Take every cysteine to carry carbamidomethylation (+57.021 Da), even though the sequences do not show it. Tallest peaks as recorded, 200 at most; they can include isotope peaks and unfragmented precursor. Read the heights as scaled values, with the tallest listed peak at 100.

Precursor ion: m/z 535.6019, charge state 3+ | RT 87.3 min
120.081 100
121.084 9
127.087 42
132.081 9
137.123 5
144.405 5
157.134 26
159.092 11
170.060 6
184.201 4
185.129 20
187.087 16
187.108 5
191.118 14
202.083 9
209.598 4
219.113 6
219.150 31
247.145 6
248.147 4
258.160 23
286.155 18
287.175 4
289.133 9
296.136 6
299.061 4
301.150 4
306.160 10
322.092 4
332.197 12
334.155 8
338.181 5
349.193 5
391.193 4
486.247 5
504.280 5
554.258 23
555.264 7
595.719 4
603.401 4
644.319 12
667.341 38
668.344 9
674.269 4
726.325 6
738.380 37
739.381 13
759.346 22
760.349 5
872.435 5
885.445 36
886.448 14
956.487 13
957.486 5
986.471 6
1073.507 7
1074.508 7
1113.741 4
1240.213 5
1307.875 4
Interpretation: VWFVSNIDGTHMAK
P(correct): 98%
Modifications: none
Elemental formula: C73H109N19O20S
Explained intensity: 33%
Backbone bonds with an ion: 8 of 13
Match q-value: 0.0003
Measured neutral mass: 1603.784 Da
Residues whose order the peaks leave open: V1-W2, F3-V4, G9-T10, M12-K14
Peaks accounted for: immonium F = 120.081, immonium F M+1 = 121.084, immonium W = 159.092, a2+ = 258.160, b2+ = 286.155, int GTH = 296.136, int VSN = 301.150, y3+ = 349.193, y4+ = 486.247, y6+ = 644.319, y7+ = 759.346, y7+ M+1 = 760.349, y8+ = 872.435, y9+ = 986.471, y10+ = 1073.507, y10+ M+1 = 1074.508

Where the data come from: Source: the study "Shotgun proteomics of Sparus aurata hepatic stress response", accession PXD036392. Sample origin: Sparus aurata. Conditions of this sample: material: liver; trial: hypoxia; time: 48 h. The peptides come from proteins digested with trypsin. Mass spectrometer used: Q Exactive.